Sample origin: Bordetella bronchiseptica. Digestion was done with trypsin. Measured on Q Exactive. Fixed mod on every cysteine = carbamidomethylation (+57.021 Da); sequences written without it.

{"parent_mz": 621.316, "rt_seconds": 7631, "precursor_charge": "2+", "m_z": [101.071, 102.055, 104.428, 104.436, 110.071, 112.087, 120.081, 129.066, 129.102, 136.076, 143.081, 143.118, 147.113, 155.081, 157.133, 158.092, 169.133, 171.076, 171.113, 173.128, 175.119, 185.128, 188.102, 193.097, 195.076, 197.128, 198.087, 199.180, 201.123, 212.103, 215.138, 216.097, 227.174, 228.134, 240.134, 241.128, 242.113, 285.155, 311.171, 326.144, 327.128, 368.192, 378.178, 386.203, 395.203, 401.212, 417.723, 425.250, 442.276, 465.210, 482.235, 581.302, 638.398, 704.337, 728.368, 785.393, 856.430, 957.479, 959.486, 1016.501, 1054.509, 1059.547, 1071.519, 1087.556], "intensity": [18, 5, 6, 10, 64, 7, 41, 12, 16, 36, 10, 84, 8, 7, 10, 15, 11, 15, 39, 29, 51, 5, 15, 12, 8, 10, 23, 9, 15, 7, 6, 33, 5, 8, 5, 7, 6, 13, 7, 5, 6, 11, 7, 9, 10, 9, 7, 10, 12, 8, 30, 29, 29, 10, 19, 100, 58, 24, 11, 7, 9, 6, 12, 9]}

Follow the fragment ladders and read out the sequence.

Precursor (2+) at m/z 621.316: neutral mass 1240.617 Da.

y series, C-terminal end first, starting from the mass of water plus a proton (19.018):
y1 175.119: +156.101 = R
y3 395.203: +220.084 = a gap (could be G + Y, in either order)
y4 482.235: +87.032 = S
y5 581.302: +99.067 = V
y6 728.368: +147.066 = F
y7 785.393: +57.025 = G
y8 856.430: +71.037 = A
y9 957.479: +101.049 = T
y10 1071.519: +114.040 = N
Intact peptide (MH+) less the final y ion: 170.11 = a gap (could be A + V, or G + L/I, in either order)

The b series is read from the N-terminus and starts from a proton (1.007):
b2 171.113: +170.106 = a gap (could be A + V, or G + L/I, in either order)
b3 285.155: +114.042 = N
b4 386.203: +101.048 = T

Putting the steps together: [gap 170.106]NTAGFVS[gap 220.084]R. This is not a full sequence.

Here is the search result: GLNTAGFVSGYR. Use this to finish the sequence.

GL weighs 170.106, for the gap of 170.106.
GY weighs 220.085, for the gap of 220.084.
Whole peptide: calculated 1240.620 Da, measured 1240.617.

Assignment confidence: very high
Annotation:
int. AG-CO: 101.071
imm(R-NH3): 112.087
imm(F): 120.081
int. AG: 129.066
imm(Y): 136.076
a2: 143.118
y1-NH3: 158.092
b2: 171.113
y1: 175.119
int. NT-CO: 188.102
int. NT-H2O: 198.087
int. NT: 216.097
int. LN: 228.134
b3: 285.155
b4-H2O: 368.192
y3-NH3: 378.178
b4: 386.203
y3: 395.203
y4-NH3: 465.210
y4: 482.235
y5: 581.302
y6: 728.368
y7: 785.393
y8: 856.430
y9: 957.479
y10: 1071.519